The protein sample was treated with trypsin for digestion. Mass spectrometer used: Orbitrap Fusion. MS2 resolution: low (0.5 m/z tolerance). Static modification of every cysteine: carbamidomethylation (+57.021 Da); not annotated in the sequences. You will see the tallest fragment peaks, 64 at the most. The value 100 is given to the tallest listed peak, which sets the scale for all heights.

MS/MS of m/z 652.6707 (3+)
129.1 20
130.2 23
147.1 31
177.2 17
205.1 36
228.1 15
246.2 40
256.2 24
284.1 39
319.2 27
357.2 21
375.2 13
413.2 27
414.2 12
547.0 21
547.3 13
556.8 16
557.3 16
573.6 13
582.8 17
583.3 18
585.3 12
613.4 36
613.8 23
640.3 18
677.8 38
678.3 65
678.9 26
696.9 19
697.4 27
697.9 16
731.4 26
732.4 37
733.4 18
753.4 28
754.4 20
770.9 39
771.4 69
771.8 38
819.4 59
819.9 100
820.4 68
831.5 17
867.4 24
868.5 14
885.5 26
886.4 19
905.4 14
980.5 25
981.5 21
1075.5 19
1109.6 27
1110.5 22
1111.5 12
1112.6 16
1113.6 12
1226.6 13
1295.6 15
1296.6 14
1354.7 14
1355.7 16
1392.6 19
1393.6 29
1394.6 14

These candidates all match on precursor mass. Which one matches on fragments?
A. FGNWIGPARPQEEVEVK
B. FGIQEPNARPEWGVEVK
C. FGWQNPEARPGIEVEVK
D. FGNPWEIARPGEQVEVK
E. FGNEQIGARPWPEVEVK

D
Matches (b and y ions) = 10 for A, 7 for B, 7 for C, 16 for D and 8 for E.

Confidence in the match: very strong, 99%
Peak annotations: 129.1 y1-H2O; 147.1 y1; 177.2 a2; 205.1 b2; 228.1 y2-H2O; 246.2 y2; 319.2 b3; 357.2 y3-H2O; 375.2 y3; 547.0 y14+++; 556.8 y10++; 613.4 y11++ or b11++; 677.8 y12++ or b12++; 731.4 y6; 770.9 y13++; 819.9 y14++; 867.4 y8-H2O or y15-H2O++; 885.5 y8; 905.4 b16++ or y16++; 1112.6 y10; 1113.6 y10 isotope; 1354.7 b12 or y12